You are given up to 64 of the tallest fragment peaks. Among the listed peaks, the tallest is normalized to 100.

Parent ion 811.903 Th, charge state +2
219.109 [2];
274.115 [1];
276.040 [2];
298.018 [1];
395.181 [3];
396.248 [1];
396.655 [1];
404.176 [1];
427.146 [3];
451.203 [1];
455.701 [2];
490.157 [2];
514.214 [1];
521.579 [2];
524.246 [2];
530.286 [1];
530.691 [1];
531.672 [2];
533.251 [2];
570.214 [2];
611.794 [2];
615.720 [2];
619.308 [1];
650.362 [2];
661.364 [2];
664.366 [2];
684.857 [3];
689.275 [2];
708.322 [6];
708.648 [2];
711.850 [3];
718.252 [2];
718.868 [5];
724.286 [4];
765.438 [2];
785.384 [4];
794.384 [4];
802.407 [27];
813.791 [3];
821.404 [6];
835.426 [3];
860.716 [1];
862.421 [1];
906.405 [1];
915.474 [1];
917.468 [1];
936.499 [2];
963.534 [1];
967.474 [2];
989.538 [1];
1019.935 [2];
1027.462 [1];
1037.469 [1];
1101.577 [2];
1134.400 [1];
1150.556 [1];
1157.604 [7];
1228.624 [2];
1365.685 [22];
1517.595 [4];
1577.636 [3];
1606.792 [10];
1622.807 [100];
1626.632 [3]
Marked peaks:
m/z 1622.807: precursor
m/z 802.407: y7
m/z 1365.685: y13
m/z 1157.604: y11
m/z 708.322: b7
m/z 821.404: b8
m/z 718.868: y14++
m/z 785.384: y7-NH3
m/z 395.181: b3
m/z 1228.624: y12
m/z 915.474: y8
Candidate: WAHAGNAIPSSDQIR 80%
Observed mass: 1621.791 Da

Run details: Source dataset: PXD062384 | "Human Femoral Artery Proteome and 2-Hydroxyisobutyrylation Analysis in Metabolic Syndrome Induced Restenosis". The sample was taken from Homo sapiens. The sample was digested using trypsin. The instrument in this experiment was timsTOF Pro. Fragment peaks have been charge-reduced to 1+ wherever their charge could be determined.